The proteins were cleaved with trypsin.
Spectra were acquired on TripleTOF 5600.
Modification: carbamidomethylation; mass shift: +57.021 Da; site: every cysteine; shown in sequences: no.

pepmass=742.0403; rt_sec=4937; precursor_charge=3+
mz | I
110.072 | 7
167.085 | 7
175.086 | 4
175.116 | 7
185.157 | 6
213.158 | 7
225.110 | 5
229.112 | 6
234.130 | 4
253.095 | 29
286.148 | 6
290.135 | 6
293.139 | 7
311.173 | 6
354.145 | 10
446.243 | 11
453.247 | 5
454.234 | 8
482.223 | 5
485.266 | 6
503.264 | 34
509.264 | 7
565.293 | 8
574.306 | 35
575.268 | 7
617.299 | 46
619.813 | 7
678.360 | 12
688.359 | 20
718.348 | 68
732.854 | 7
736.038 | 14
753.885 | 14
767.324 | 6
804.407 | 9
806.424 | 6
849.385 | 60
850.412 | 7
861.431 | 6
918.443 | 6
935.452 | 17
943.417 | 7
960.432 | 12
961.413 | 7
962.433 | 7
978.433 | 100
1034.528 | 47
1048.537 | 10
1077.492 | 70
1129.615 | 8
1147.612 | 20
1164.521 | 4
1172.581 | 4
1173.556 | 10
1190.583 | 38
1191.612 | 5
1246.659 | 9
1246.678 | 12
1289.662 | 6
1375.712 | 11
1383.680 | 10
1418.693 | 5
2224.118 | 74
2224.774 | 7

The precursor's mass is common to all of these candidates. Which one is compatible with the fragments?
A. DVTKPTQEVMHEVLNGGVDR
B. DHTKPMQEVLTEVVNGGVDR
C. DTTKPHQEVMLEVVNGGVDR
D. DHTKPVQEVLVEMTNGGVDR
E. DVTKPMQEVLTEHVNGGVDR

D (DHTKPVQEVLVEMTNGGVDR). The b and y ion matches total 8 for A, 9 for B, 7 for C, 26 for D and 7 for E.

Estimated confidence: secure
Peak annotations: 978.433 is y9, 1077.492 is y10, 718.348 is y7, 849.385 is y8, 1034.528 is b9, 617.299 is y6, 1190.583 is y11, 574.306 is b10^2, 503.264 is y5, 253.095 is b2, 688.359 is b12^2, 1147.612 is b10, 935.452 is b8, 736.038 is prec-H2O^3, 753.885 is b13^2, 1246.678 is b11, 960.432 is y9-H2O, 678.360 is b6, 1375.712 is b12, 446.243 is y4, 354.145 is b3, 1173.556 is y11-NH3, 804.407 is b14^2, 565.293 is b10-H2O^2, 1129.615 is b10-H2O, 213.158 is internal VL, 961.413 is y9-NH3, 110.072 is imm(H), 175.116 is y1, 918.443 is b17^2, 806.424 is b7, 861.431 is b15^2, 1289.662 is y12, 1418.693 is y13, 1172.581 is y11-H2O